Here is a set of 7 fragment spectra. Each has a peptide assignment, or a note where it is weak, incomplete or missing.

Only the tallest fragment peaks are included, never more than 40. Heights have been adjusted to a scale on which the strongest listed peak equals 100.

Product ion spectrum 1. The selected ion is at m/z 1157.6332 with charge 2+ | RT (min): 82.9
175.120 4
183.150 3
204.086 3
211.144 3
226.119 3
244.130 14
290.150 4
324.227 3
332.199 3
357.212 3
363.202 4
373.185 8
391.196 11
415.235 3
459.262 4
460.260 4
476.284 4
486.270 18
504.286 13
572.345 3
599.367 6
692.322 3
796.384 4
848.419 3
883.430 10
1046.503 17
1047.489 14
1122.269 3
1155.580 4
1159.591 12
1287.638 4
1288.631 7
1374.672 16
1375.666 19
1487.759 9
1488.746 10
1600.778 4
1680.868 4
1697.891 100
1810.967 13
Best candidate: TAAFLLPILSQIYSD(-18.01)GPGEALR (60%); TAAFLLPILSQIYSDGPGE(-18.01)ALR (20%)
The peaks do not settle the modification site.
Explained peaks (best match):
1697.891: y16
1375.666: y13 13C
486.270: b5-H2O
1046.503: y10
1374.672: y13
244.130: b3
504.286: b5
1810.967: y17
1159.591: y11
391.196: b4
883.430: y9
1487.759: y14
373.185: b4-H2O
599.367: b6-H2O
363.202: a4
175.120: y1
1680.868: y16-NH3
1287.638: y12
796.384: y8
290.150: internal-AAF
183.150: internal-LP-CO
211.144: internal-LP
226.119: b3-H2O
324.227: internal-LLP
332.199: internal-AFL

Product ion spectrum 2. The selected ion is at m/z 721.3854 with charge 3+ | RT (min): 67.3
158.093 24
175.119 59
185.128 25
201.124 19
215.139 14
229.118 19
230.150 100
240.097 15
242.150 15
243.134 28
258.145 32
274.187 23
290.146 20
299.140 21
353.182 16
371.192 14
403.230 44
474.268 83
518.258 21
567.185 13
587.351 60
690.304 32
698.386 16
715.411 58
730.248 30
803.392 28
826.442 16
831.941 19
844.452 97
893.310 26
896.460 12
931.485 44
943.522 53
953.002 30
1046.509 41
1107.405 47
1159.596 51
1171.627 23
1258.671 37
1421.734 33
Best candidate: (+57.02)-TVLELQYVLDKLGDDEVR (45%)
Explained peaks:
230.150: a2
175.119: y1
1159.596: y10
931.485: y8
403.230: y3
1046.509: y9
1258.671: y11
1421.734: y12
258.145: b2
690.304: y6
953.002: y16²⁺
243.134: internal-LE
803.392: y7
158.093: y1-NH3
274.187: y2
518.258: y4
201.124: internal-LD-CO
229.118: internal-LD
831.941: y14²⁺
353.182: internal-ELQ-H2O
242.150: internal-LQ
371.192: internal-ELQ
215.139: internal-LE-CO
896.460: y15²⁺

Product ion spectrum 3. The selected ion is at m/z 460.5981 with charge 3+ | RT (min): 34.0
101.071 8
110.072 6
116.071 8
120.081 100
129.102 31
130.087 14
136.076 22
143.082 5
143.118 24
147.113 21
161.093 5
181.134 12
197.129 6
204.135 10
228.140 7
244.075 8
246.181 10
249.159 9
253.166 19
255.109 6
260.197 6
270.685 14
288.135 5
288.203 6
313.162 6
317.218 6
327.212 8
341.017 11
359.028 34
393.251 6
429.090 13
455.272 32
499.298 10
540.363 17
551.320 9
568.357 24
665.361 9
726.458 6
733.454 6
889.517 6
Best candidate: (+57.02)-LRQIFNGTFVK (70%)
Explained peaks:
120.081: imm(F)
455.272: b3
129.102: y1-H2O
143.118: a1
568.357: b4
147.113: y1
540.363: a4
130.087: y1-NH3
246.181: y2
551.320: y5
665.361: y6
101.071: imm(Q)
327.212: b2
228.140: b3²⁺
197.129: y3²⁺
393.251: y3

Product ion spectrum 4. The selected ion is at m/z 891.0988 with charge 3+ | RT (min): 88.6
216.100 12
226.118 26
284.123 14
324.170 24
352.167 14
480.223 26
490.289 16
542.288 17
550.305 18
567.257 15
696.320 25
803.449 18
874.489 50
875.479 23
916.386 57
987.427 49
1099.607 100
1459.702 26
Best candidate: (+57.02)-FFQSFSDALIDEDPQAALEELTK (40%)
Explained peaks:
1099.607: y10
916.386: b7
874.489: y8
987.427: b8
480.223: b3
226.118: internal-PQ
696.320: b5-H2O
324.170: a2
550.305: y10²⁺
803.449: y7
490.289: y4
567.257: b4
352.167: b2
216.100: internal-QS

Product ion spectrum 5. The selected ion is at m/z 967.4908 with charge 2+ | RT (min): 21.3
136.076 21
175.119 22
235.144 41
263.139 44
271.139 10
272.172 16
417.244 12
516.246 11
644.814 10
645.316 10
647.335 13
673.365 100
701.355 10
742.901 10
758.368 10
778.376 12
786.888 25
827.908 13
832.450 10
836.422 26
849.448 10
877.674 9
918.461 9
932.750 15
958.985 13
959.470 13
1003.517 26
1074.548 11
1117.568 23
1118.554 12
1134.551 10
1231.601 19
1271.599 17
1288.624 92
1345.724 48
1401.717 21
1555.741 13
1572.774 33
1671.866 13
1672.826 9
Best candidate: VYVGNLGNNGNK(+57.02)TELER (75%)
Explained peaks:
1288.624: y11
263.139: b2
235.144: a2
1572.774: y14
1003.517: y8
836.422: y15²⁺
786.888: y14²⁺
1117.568: y9
175.119: y1
1401.717: y12
136.076: imm(Y)
1231.601: y10
1271.599: y11-NH3
647.335: y5
958.985: p-NH3²⁺
827.908: y15-NH3²⁺
1555.741: y14-NH3
778.376: y14-NH3²⁺
417.244: y3
516.246: b5-NH3
701.355: y12²⁺
832.450: y6
645.316: y11²⁺ 13C
271.139: internal-VGN
644.814: y11²⁺

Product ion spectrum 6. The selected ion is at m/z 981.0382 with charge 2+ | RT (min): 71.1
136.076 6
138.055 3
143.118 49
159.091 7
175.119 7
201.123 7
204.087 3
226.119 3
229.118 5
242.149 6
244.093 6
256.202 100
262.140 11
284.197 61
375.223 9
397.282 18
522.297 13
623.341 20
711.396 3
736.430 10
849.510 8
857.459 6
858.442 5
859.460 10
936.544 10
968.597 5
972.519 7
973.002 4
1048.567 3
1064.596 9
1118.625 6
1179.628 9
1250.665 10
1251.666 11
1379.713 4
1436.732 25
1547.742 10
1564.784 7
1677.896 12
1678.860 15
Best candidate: (+57.02)-LLLQGEADQSLLTFIDK (70%)
Explained peaks:
256.202: a2
284.197: b2
143.118: a1
1436.732: y13
623.341: y5
397.282: b3
522.297: y4
1677.896: y15
262.140: y2
1251.666: y11 13C
936.544: y8
1250.665: y11
736.430: y6
1547.742: y14-NH3
1179.628: y10
375.223: y3
1064.596: y9
849.510: y7
201.123: internal-SL
972.519: p-NH3²⁺
1564.784: y14
244.093: internal-DQ
242.149: internal-LQ
229.118: internal-ID
1379.713: y12
711.396: b6

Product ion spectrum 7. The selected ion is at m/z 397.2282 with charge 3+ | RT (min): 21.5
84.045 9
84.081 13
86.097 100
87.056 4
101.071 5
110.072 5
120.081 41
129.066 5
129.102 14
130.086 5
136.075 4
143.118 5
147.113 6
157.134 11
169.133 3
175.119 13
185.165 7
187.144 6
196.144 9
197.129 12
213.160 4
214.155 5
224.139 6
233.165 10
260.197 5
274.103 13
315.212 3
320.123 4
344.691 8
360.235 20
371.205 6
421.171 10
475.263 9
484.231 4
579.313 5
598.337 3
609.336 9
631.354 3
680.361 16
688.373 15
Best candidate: QIFLGGVDK(+57.02)R (75%)
Explained peaks:
86.097: imm(L/I)
120.081: imm(F)
360.235: y2
688.373: y6
175.119: y1
84.045: imm(Q-NH3)
475.263: y3
344.691: y6²⁺
224.139: b2-H2O
371.205: b3-H2O
214.155: a2
101.071: a1
631.354: y5
598.337: b6-H2O

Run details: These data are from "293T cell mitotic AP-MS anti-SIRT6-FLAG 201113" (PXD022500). The material is from Homo sapiens. Recorded for this sample: strain: HEK293T; material: cells; treatment: paclitaxel (mitotic arrest); time: mitosis; medium: DMEM with 10% fetal bovine serum; extract: anti-FLAG immunoprecipitation, in-gel digest. enzyme=trypsin. Fragmentation was carried out by HCD, with Q Exactive HF as the instrument.